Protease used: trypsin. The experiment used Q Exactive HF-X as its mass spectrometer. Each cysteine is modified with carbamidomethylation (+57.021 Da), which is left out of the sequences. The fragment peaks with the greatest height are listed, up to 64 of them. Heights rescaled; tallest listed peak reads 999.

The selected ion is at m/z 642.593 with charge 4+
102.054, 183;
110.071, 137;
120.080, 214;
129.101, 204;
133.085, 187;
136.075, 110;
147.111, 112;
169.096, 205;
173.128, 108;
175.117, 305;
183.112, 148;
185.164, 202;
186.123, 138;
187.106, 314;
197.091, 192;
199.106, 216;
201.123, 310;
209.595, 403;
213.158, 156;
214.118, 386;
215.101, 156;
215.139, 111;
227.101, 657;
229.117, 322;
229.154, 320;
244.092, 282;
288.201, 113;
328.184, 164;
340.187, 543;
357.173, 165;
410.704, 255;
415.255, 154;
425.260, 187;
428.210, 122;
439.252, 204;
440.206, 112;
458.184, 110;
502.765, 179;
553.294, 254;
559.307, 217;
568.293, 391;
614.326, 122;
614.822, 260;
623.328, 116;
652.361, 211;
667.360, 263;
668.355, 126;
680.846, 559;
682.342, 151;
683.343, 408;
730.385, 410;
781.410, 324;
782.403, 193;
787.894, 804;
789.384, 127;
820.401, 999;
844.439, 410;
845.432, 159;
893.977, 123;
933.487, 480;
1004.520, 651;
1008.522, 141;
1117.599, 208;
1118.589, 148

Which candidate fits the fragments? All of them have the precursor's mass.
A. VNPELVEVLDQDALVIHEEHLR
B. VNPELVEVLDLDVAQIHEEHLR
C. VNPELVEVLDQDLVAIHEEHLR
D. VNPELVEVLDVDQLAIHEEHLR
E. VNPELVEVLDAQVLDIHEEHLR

D = VNPELVEVLDVDQLAIHEEHLR.

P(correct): 99%
Ions assigned: 175.117 y1 | 288.201 y2 | 425.260 y3 | 683.343 y5 | 820.401 y6 | 410.704 y6++ | 933.487 y7 | 1004.520 y8 | 502.765 y8++ | 1117.599 y9 | 559.307 y9++ | 623.328 y10++ | 680.846 y11++ | 730.385 y12++ | 787.894 y13++ | 844.439 y14++ | 893.977 y15++ | 214.118 b2 | 440.206 b4 | 553.294 b5 | 652.361 b6 | 781.410 b7 | 614.326 y10-H2O++ | 614.822 y10-NH3++ | 197.091 b2-NH3 | 186.123 a2 | 185.164 int. LV-CO | 187.106 int. DV-CO | 199.106 int. PE-CO | 201.123 int. VE-CO | 213.158 int. LV | 215.101 int. DV | 227.101 int. PE | 229.117 int. VE | 244.092 int. DQ | 328.184 int. VEV | 340.187 int. PEL | 357.173 int. DQL | 428.210 int. DQLA | 439.252 int. PELV | 458.184 int. DVDQ | 568.293 int. PELVE | 667.360 int. PELVEV | 102.054 imm E | 110.071 imm H